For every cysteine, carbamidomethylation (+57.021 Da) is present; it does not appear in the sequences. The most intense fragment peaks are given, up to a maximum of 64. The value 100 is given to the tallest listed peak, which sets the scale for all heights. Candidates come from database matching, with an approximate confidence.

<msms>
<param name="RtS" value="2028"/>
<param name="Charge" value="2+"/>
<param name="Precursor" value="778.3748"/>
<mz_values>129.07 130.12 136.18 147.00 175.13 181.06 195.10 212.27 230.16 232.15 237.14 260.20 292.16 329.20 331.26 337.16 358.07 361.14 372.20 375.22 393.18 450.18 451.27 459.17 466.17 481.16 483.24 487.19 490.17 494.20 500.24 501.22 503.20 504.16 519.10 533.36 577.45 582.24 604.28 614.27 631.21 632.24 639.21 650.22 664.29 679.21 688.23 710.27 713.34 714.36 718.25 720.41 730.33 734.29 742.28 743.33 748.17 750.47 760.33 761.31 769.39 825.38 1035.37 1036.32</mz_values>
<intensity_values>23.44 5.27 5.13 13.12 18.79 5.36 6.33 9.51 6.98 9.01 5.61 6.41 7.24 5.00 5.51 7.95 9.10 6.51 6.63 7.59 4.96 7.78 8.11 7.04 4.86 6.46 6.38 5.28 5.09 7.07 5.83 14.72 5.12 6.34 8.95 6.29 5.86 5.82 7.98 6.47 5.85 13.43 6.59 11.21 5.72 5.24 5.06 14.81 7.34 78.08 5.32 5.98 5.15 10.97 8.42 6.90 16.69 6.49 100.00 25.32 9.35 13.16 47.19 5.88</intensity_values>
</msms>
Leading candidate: KTYQPIDAGTCSSK, confident, 99%
Modifications: only the fixed ones
Molecular formula: C65H106N18O24S
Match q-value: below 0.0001
Protein: Uncharacterized protein (SPN3US_0090, G5DEI3)
Organism: Salmonella phage
Measured neutral mass: 1554.735 Da
Residues the ladder does not order: K1-T2, P5-I6, C11-S13
Marked peaks: {"y1": 147.00, "y4": 481.16, "y5": 582.24, "y6": 639.21, "y7": 710.27, "y8": 825.38, "y10": 1035.37, "b2": 230.16, "b3": 393.18, "y1-H2O": 129.07, "b2-H2O": 212.27, "b3-H2O": 375.22, "b4-H2O": 503.20, "b4-NH3": 504.16, "b6-H2O": 713.34, "y13++ or b6-NH3": 714.36, "precursor-H2O++": 769.39, "Y immonium": 136.18, "y10 isotope": 1036.32}

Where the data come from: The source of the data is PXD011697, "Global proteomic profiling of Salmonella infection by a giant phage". Sample species: Salmonella phage SPN3US. Experimental condition: material: cells; medium: M9CA medium with glucose. Cleaved with trypsin. For these measurements the instrument was Orbitrap Fusion Lumos. The fragment scans are low resolution (about ±0.5 m/z).